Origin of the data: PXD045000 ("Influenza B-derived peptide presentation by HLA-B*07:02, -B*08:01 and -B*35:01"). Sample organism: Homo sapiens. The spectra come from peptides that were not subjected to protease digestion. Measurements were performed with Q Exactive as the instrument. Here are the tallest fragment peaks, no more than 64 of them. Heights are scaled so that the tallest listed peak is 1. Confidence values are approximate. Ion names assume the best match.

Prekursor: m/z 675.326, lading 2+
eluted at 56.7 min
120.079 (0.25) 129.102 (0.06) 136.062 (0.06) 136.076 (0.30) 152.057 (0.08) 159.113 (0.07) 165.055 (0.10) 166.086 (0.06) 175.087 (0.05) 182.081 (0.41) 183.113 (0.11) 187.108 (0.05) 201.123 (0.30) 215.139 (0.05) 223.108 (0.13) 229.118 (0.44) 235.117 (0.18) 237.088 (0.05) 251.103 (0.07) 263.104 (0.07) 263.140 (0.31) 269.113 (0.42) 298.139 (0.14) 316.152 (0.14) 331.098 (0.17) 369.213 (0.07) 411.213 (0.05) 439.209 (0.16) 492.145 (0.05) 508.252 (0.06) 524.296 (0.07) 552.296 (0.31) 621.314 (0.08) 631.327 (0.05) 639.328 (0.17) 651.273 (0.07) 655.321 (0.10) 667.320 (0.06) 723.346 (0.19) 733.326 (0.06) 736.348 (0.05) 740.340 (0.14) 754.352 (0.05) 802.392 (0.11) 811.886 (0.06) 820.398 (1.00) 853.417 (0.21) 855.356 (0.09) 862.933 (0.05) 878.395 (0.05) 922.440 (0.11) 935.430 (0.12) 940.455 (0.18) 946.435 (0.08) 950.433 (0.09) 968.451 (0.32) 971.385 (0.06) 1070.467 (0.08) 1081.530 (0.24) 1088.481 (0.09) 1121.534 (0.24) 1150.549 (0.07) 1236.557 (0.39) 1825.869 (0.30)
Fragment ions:
182.081	y1+
269.113	y2+
723.346	y6+
820.398	y7+
935.430	y8+
1121.534	y10+
1236.557	y11+
229.118	b2+
316.152	b3+
968.451	b9+
1081.530	b10+
251.103	y2-H2O+
802.392	y7-H2O+
298.139	b3-H2O+
950.433	b9-H2O+
1150.549	b11-H2O+
201.123	a2+
940.455	a9+
159.113	internal SV-CO
187.108	internal SV
439.209	internal PHGF
552.296	internal PHGFI
639.328	internal PHGFIS
120.079	immonium F
136.076	immonium Y
Rank 1: IDSVDPHGFISY
Estimated confidence: very high
Chemical formula: C62H88N14O20
Matched intensity: 63%
Cleavages seen: 9 of 11
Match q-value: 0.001
Protein's organism: Homo sapiens